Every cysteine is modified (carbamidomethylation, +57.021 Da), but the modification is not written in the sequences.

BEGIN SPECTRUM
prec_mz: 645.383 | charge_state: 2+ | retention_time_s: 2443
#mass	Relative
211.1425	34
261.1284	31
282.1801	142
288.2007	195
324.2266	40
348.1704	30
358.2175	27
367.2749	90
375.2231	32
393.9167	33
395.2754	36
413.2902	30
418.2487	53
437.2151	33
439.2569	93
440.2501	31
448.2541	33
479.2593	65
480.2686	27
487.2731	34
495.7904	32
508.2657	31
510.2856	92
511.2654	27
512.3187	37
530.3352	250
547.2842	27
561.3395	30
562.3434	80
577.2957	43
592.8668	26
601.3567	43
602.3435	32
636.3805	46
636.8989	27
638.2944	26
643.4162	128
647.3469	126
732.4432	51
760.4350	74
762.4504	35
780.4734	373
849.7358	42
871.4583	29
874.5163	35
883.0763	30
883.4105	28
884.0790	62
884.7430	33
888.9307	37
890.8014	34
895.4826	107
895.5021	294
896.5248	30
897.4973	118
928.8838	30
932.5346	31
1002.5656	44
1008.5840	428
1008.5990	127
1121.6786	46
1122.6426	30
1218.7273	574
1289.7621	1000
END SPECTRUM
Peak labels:
- 211.1425: internal PL
- 282.1801: b3
- 288.2007: y2
- 324.2266: internal PLL
- 439.2569: internal PLLD
- 448.2541: y7++
- 479.2593: internal LLDH
- 495.7904: y8-H2O++
- 510.2856: b5
- 512.3187: y4-H2O
- 530.3352: y4
- 561.3395: y9++
- 601.3567: y10-NH3++
- 636.3805: precursor-H2O++
- 643.4162: y5
- 647.3469: b6
- 732.4432: a7
- 760.4350: b7
- 780.4734: y6
- 895.5021: y7
- 1002.5656: b9
- 1008.5840: y8
- 1121.6786: y9
- 1218.7273: y10
- 1289.7621: precursor
Ranked matches:
1. APLLDHLIELR - 0.99
Modified residues: none | Intensity explained: 72% | Source protein: Sec-independent protein translocase protein TatC (tatC, A0A0H3CB23) | Neutral mass: 1288.751 Da

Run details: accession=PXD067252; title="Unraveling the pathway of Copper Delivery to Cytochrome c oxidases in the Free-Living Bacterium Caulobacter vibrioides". The sample was sourced from Caulobacter vibrioides NA1000. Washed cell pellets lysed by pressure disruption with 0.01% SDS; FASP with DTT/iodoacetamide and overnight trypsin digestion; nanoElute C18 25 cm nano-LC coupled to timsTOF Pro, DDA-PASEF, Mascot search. Sample details: strain: NA1000; material: whole cells. Peptides were generated by digestion with trypsin. The instrument used was timsTOF Pro.